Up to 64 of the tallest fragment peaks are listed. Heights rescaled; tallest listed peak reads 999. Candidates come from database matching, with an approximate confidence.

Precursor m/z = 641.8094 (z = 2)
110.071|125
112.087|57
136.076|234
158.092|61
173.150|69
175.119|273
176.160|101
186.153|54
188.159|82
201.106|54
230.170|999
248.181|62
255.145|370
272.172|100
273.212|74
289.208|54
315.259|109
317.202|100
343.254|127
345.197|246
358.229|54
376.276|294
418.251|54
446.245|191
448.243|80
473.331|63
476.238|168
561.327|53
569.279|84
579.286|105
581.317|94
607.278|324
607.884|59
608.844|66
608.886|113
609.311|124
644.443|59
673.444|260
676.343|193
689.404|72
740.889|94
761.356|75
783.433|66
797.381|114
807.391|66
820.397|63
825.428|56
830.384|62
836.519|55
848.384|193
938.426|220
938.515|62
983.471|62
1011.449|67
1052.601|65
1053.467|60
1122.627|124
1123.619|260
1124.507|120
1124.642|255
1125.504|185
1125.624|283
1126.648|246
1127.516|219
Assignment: (+229.16)-DMMPGSYPR
Assignment confidence: high
Formula: C52[13C]4H88N13[15N]O16S2
Calculated mass: 1281.6049 Da
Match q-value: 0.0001
Protein: NADH dehydrogenase [ubiquinone] 1 beta subcomplex subunit 8, mitochondrial (Ndufb8, B2RYS8)
Precursor neutral mass: 1281.604 Da
Residues the ladder does not order: none
Ion assignments: 112.087 (immonium R-NH3) | 136.076 (immonium Y) | 158.092 (y1-NH3) | 175.119 (y1) | 230.170 (cleaved tag) | 255.145 (y2-NH3) | 272.172 (y2) | 317.202 (a1) | 345.197 (b1) | 448.243 (a2) | 476.238 (b2) | 579.286 (y5) | 607.278 (b3) | 676.343 (y6) | 761.356 (b5) | 848.384 (b6) | 938.426 (y8) | 1011.449 (b7)

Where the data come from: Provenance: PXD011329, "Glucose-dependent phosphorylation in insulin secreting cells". Source species: Rattus norvegicus. Conditions of this sample: strain: INS-1E; material: cell lysate; medium: Krebs-Ringer bicarbonate HEPES buffer; multiplexed conditions: high glucose 16.7 mM and low glucose 2.5 mM at 5, 30 and 60 min. Proteins were cut into peptides with trypsin. Source instrument: LTQ Orbitrap Elite.